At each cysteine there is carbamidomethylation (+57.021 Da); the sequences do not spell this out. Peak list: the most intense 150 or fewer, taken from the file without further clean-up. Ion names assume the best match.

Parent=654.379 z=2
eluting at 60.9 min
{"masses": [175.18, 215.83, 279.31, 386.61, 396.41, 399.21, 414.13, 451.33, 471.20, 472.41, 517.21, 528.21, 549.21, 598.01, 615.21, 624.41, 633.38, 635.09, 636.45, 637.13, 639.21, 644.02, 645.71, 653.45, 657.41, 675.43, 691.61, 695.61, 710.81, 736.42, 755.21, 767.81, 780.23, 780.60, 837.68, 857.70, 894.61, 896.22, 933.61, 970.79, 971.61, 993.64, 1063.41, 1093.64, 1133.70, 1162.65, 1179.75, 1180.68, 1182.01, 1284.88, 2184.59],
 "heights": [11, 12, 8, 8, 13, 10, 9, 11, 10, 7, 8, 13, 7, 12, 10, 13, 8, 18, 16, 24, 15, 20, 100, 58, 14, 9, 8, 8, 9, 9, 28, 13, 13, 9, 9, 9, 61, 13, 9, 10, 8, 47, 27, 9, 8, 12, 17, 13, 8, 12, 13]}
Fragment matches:
175.18  y1
451.33  y3
780.23  y6
837.68  y7
894.61  y8
993.64  y9
1179.75  y11
414.13  b4
471.20  b5
528.21  b6
657.41  b7
857.70  b9
970.79  b10
1133.70  b11
633.38  y5-H2O
1162.65  y11-NH3
396.41  b4-H2O
639.21  b7-H2O
386.61  a4
645.71  precursor-H2O^2+
1180.68  y11 iso1
Best candidate: KSVVGGETVLYR
Certainty: almost certain
Mods: none | Molecular formula: C58H98N16O18 | Theoretical neutral mass: 1306.7245 Da | Protein match: Acetyl-CoA decarbonylase/synthase complex, subunit gamma (cdhE, A0A975B8R6) | Protein's organism: Desulfonema limicola | Order taken from the database: S2-V3, T8-V9

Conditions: Biological source: Desulfonema limicola str. Jadebusen. Cell pellets lysed in urea/thiourea buffer, reduced, alkylated, trypsin in-solution digest; 1 µg peptides on nanoRSLC trap plus 25 cm C18 column, 240-min gradient, captive spray ESI positive, amaZon speed ETD ion trap, top-20 MS/MS. Experimental condition: strain: Jadebusen; material: cells; extract: whole-cell urea/thiourea lysate, tryptic in-solution digest (shotgun). The digestion used trypsin. Source instrument: Bruker Daltonics amaZon series. Fragments were measured at unit resolution, so match them within 0.5 m/z.